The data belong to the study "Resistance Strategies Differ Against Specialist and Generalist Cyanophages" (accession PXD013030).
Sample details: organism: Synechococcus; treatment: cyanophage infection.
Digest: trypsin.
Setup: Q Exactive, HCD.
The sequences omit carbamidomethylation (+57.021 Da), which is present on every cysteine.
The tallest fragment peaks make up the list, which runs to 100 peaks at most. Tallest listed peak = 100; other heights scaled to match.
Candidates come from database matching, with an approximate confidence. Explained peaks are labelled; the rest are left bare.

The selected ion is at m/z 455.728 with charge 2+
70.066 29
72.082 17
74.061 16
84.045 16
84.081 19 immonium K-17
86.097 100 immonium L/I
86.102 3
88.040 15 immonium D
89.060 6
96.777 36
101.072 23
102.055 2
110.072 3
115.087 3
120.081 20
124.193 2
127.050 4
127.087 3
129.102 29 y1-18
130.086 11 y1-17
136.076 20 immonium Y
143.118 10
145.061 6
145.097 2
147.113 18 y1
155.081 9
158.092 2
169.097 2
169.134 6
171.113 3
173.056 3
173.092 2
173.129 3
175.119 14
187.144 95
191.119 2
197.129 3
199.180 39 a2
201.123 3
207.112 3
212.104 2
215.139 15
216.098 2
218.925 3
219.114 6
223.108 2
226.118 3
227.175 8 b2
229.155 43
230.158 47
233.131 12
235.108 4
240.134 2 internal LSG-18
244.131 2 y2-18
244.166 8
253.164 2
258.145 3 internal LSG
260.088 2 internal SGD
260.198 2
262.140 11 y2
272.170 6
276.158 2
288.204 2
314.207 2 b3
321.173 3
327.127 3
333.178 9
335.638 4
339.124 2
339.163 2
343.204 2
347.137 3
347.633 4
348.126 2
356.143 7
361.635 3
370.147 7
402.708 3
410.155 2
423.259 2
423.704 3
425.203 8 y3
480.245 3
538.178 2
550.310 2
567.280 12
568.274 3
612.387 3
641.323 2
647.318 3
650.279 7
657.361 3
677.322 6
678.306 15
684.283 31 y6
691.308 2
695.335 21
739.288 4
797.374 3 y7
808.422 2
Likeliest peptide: LLSGDYDK (confidence 98%)
PTMs: none
Chemical formula: C40H63N9O15
Matched intensity: 33%
Bond coverage: 6 of 7
Observed mass: 909.441 Da
Residues the ladder does not order: G4-D5